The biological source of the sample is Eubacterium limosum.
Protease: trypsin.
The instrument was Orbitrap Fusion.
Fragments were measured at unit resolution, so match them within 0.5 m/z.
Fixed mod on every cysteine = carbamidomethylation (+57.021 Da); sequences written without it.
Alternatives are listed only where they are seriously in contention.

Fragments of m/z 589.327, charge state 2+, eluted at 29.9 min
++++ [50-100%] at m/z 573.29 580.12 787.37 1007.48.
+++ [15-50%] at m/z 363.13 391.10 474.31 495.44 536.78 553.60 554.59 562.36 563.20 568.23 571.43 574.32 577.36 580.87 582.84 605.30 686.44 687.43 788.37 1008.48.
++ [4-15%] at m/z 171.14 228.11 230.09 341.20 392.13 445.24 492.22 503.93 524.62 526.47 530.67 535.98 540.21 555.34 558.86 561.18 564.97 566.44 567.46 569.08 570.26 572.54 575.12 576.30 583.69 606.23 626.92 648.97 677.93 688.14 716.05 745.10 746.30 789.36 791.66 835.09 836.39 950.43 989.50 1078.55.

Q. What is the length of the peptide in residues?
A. 11 amino acid residues.

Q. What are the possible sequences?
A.
1. VAGYTLPDLTK - very strong

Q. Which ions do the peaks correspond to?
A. 171.14 = b2, 228.11 = b3, 230.09 = y2-18, 363.13 = a4, 391.10 = b4, 392.13 = b4 isotope, 492.22 = b5, 573.29 = y5, 574.32 = y5 isotope, 580.12 = parent-18^2, 605.30 = b6, 606.23 = b6 isotope, 686.44 = y6, 687.43 = y6 isotope, 787.37 = y7, 788.37 = y7 isotope, 950.43 = y8, 989.50 = y9-18, 1007.48 = y9, 1008.48 = y9 isotope, 1078.55 = y10

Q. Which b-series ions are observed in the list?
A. b2, b3, b4, b5 and b6.

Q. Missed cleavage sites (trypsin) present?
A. There are none.